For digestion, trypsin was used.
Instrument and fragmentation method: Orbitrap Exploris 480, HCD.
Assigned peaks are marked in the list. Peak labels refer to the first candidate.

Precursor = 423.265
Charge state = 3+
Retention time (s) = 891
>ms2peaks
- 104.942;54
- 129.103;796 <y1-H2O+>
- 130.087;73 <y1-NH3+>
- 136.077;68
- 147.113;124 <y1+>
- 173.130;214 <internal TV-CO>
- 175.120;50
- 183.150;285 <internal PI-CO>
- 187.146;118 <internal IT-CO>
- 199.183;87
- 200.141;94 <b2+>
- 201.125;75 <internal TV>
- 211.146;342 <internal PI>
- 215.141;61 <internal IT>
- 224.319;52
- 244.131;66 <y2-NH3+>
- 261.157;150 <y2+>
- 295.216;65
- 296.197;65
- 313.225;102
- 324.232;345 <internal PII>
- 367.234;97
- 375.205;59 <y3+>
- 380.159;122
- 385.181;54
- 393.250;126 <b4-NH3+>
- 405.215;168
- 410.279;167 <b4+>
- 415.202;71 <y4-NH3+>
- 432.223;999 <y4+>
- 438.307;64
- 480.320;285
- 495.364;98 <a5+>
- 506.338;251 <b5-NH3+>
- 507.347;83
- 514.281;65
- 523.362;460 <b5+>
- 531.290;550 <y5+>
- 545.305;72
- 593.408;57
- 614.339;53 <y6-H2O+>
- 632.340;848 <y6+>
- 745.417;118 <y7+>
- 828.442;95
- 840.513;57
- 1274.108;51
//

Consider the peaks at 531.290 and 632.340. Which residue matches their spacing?
The residue mass of threonine (T) is 101.048, which matches the gap of 101.050.

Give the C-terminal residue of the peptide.
Lysine (K).

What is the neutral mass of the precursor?
From (m/z − 1.00728) × 3 we get 1266.773 Da.

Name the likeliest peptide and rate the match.
AKPIIITVGNNK (0.98)

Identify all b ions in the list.
b2, b4 and b5.

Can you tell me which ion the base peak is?
You are looking at y4+ at m/z 432.223, which corresponds to the last 4 residues (GNNK), charge 1+.

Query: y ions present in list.
y1, y2, y3, y4, y5, y6 and y7.

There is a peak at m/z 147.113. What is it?
The identity of the m/z 147.113 peak is y1+: the last residue (K), charge 1+.